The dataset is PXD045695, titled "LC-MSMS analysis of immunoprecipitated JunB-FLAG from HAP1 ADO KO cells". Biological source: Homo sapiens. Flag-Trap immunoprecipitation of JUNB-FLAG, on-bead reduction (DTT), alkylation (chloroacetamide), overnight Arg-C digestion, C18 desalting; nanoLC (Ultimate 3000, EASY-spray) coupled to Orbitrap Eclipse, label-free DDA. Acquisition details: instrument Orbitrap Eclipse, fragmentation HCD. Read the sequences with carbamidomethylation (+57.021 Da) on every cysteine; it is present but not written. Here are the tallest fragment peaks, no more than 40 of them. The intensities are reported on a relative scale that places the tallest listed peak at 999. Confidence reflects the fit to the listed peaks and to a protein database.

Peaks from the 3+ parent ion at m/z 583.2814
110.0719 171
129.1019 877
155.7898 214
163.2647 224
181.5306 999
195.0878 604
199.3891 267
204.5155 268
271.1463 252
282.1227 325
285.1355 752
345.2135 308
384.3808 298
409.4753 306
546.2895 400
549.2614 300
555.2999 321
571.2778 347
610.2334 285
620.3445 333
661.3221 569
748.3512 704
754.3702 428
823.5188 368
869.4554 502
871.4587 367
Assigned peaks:
546.29  y4
661.32  y5
748.35  y6
869.46  b8
Candidate: VARELGENMSDEELR (fairly confident, 90%)
Modified residues: none
Formula: C70H118N22O28S
Monoisotopic mass: 1746.8207 Da
Error: +1.0 ppm
Matched intensity: 20%
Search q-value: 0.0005
Protein: Centrin-3 (CETN3, O15182)
Organism: Homo sapiens
Neutral mass: 1746.822 Da